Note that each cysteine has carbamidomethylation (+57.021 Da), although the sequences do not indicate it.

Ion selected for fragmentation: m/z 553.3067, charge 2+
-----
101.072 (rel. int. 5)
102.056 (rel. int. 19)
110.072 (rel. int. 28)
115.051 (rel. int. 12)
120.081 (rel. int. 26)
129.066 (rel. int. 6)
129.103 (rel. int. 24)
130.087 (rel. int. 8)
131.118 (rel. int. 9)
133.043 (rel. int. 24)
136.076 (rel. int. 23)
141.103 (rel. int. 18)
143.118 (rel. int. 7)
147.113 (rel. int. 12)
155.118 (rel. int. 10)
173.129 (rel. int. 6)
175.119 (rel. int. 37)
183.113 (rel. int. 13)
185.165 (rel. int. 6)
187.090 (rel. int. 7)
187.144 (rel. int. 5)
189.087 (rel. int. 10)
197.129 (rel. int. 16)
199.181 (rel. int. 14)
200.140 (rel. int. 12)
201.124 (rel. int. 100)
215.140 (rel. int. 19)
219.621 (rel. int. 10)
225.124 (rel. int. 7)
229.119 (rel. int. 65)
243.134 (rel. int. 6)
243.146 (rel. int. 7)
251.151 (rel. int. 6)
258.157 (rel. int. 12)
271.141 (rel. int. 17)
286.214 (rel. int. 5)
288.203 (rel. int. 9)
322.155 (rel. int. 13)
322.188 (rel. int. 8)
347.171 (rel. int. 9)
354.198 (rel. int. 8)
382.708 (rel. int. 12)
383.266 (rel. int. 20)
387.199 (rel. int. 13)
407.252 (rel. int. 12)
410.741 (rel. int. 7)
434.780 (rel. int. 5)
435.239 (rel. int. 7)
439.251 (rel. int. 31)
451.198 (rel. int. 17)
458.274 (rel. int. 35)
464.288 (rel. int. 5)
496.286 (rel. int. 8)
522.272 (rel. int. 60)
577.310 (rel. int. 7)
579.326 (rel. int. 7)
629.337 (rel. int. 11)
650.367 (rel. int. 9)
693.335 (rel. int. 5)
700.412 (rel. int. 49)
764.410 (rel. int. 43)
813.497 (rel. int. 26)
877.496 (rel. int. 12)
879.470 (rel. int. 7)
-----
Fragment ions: y1 (175.12), y2 (288.20), y3 (435.24), y4 (522.27), y5 (764.41), y5++ (382.71), y6 (877.50), y6++ (439.25), b2 (229.12), y4-CH4SO (458.27), y5-CH4SO (700.41), y6-CH4SO (813.50), y6-CH4SO++ (407.25), a2 (201.12)
Peptide: DLIK(gg)SM(ox)LR
Posterior probability: 0.50
Other candidates: DLLK(gg)SM(ox)LR - 0.50
Leucine and isoleucine cannot be told apart here.

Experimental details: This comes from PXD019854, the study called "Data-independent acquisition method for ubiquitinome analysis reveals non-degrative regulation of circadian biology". Taxonomy: Homo sapiens. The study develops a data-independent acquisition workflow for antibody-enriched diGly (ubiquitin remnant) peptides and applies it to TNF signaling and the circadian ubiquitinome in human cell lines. Sample details: strain: U2OS; material: cells; treatment: MG132 (proteasome inhibitor); dose: 10 µM; time: 4 h; medium: DMEM with 10% fetal bovine serum; extract: diGly (K-ε-GG) antibody enrichment; fraction: pool P2. Digestion enzyme: trypsin. Fragmentation by HCD; spectra measured on Q Exactive.